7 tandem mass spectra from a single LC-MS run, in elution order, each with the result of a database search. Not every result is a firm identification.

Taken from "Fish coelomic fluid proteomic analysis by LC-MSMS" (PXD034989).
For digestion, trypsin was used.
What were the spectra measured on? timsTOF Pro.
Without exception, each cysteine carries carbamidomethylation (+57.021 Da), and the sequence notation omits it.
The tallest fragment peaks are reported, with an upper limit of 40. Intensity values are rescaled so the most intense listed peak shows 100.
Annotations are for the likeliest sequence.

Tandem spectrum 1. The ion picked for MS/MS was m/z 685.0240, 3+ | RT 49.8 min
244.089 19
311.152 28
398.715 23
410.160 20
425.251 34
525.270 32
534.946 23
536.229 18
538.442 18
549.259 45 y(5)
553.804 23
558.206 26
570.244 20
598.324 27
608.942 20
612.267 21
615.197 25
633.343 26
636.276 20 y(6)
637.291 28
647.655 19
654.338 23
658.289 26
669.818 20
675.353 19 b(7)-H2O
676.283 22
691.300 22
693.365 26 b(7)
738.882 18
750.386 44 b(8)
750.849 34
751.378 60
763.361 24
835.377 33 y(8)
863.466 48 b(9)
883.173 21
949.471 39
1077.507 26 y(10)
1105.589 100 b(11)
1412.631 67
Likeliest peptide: HKGDAAIGILELQASGTEDK [highly likely, 90%]
Mass error: +0.7 ppm
Intensity explained: 30%

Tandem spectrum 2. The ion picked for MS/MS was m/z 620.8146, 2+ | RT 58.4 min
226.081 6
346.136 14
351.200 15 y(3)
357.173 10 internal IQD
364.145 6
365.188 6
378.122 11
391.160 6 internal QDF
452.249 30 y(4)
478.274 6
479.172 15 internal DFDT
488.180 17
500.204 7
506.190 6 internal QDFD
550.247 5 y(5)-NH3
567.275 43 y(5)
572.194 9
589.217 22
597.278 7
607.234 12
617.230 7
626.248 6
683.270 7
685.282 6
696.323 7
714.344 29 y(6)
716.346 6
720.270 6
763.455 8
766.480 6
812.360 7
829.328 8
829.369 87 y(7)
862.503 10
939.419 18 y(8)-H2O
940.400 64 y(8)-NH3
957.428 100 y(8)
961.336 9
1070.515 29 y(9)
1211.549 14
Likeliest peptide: AVIQDFDTFGK [almost certain, 99%]
Mass error: +0.9 ppm
Intensity explained: 67%

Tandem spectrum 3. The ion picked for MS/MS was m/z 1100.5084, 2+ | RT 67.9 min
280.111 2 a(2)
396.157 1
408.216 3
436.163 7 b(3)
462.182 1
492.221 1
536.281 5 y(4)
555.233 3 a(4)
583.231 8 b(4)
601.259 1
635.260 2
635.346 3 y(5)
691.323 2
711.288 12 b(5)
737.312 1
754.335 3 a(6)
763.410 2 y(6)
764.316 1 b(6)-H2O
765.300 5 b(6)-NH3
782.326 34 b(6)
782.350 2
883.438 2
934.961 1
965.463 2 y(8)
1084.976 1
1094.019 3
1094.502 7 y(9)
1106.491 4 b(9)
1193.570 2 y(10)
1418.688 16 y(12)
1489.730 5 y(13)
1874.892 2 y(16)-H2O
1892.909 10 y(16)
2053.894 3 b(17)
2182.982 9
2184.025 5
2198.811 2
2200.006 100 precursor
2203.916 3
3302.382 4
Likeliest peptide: CFQFQAPQVESDQVQNFK [almost certain, 99%]
Mass error: -1.5 ppm
Intensity explained: 84%

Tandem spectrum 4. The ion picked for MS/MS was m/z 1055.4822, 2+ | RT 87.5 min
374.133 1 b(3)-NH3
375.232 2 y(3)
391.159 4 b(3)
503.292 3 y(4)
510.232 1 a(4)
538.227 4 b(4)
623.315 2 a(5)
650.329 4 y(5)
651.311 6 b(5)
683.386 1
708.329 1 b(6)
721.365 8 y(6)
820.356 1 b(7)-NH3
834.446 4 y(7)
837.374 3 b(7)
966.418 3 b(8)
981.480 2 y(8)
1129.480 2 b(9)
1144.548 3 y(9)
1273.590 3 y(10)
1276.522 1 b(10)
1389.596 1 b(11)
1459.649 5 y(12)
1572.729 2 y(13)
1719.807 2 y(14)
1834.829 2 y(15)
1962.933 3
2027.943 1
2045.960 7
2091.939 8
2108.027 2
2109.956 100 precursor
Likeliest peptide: FQDFLGEEYM(ox)IAM(ox)QSLR [almost certain, 99%]
Mass error: -2.3 ppm
Intensity explained: 89%

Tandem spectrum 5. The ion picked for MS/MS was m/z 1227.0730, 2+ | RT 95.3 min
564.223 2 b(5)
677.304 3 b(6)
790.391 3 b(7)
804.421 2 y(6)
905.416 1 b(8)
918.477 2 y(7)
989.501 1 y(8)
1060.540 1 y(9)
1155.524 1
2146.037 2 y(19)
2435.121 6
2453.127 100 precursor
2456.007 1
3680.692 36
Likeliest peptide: FCQGALLDETEEAANFYSIFK [highly likely, 90%]
Mass error: +2.4 ppm
Intensity explained: 72%

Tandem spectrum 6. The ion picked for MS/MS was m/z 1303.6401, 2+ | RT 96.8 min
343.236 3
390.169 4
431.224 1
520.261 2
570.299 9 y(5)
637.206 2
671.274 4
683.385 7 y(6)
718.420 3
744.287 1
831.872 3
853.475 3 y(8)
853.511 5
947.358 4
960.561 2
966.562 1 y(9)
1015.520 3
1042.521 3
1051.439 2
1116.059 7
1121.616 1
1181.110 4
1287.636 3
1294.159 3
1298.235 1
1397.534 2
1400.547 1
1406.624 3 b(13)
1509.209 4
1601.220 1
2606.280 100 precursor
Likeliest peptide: TFEPEAM(ox)EVDAAVYALGLLPNPSR [about even, 60%]

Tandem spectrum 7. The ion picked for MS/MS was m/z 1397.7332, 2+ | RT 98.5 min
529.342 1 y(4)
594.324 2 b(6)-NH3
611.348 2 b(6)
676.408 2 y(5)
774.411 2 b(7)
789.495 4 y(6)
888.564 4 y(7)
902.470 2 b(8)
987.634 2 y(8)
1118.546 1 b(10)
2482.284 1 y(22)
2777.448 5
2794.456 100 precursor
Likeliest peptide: LAQANIYQTDSATSEDVVVLFQLLR [highly likely, 90%]
Mass error: -1.1 ppm
Intensity explained: 96%